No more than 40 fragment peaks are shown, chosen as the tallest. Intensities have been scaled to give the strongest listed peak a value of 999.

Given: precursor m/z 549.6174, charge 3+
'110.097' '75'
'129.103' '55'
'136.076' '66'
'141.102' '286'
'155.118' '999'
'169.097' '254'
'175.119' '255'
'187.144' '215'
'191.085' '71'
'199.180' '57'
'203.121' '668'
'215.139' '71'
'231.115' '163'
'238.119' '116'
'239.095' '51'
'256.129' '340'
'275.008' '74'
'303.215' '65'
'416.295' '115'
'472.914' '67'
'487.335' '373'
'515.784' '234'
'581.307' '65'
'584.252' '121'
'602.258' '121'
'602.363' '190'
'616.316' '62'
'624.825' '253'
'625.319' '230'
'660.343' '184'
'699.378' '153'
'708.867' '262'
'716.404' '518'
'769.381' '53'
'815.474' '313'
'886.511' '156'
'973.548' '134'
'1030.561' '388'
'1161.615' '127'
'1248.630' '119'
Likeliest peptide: VMPASMGSAVNDALKR
Assignment confidence: confident
Chemical formula: C68H119N21O22S2
Intensity explained: 72%
Protein match: Homeobox protein Meis2 (MEIS2, O14770)
Position in protein: 60-75
Observed mass: 1645.830 Da
Stretches of unproven order: V1-M2
Labelled peaks: 141.102 internal-PA-28, 169.097 internal-PA, 175.119 y1, 203.121 a2, 231.115 b2, 238.119 internal-PAS-18, 256.129 internal-PAS, 303.215 y2, 416.295 y3, 472.914 y14(3+), 487.335 y4, 515.784 y10(2+), 581.307 y11(2+), 602.363 y5, 616.316 y12-17(2+), 624.825 y12(2+), 660.343 y13(2+), 699.378 y6-17, 708.867 y14(2+), 716.404 y6, 815.474 y7, 886.511 y8, 973.548 y9, 1030.561 y10, 1161.615 y11, 1248.630 y12

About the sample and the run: Taxon: Homo sapiens. Acquired with HCD fragmentation.